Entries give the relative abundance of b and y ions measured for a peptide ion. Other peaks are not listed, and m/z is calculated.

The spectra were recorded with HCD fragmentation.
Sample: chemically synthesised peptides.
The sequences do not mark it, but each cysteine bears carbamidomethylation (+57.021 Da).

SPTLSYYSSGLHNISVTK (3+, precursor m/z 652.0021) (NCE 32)
147.113[32%] "y1",
185.092[52%] "b2",
248.160[44%] "y2",
286.140[43%] "b3",
347.229[9%] "y3",
399.224[15%] "b4",
399.727[21%] "y7++",
434.261[25%] "y4",
456.269[3%] "y8++",
484.780[7%] "y9++",
486.256[7%] "b5",
528.296[14%] "y10++",
547.345[10%] "y5",
571.812[34%] "y11++",
653.344[61%] "y12++",
661.388[28%] "y6",
704.331[4%] "b13++",
734.875[34%] "y13++",
778.391[100%] "y14++",
798.447[35%] "y7",
834.933[32%] "y15++",
885.457[25%] "y16++",
911.531[7%] "y8",
968.552[18%] "y9",
1055.584[22%] "y10",
1142.616[44%] "y11",
1305.680[19%] "y12"

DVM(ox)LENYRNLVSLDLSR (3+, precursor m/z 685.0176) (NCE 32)
175.119[13%] "y1",
215.103[33%] "b2",
262.151[4%] "y2",
362.138[46%] "b3",
375.235[44%] "y3",
395.227[1%] "y7++",
475.222[5%] "b4",
490.262[20%] "y4",
519.240[2%] "b8++",
576.261[7%] "b9++",
586.841[10%] "y10++",
603.346[12%] "y5",
604.265[2%] "b5",
632.803[5%] "b10++",
668.373[14%] "y11++",
690.378[90%] "y6",
718.308[1%] "b6",
725.394[43%] "y12++",
782.395[2%] "b13++",
789.446[32%] "y7",
789.915[76%] "y13++",
846.457[100%] "y14++",
902.531[5%] "y8",
919.975[46%] "y15++",
1016.573[5%] "y9",
1037.472[2%] "b8",
1151.515[7%] "b9",
1264.599[4%] "b10"

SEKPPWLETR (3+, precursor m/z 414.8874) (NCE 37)
173.092[1%] "b3++",
175.119[42%] "y1",
217.082[10%] "b2",
221.618[1%] "b4++",
276.167[100%] "y2",
345.177[7%] "b3",
401.216[17%] "y6++",
405.209[67%] "y3",
442.230[26%] "b4",
449.743[21%] "y7++",
518.293[85%] "y4",
539.282[5%] "b5",
704.373[26%] "y5",
725.362[6%] "b6",
801.425[39%] "y6",
898.478[12%] "y7"

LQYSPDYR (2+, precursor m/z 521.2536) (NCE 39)
175.119[37%] "y1",
242.150[26%] "b2",
275.635[5%] "y4++",
338.182[100%] "y2",
453.209[4%] "y3",
550.262[15%] "y4",
637.294[21%] "y5",
800.357[48%] "y6",
928.416[5%] "y7"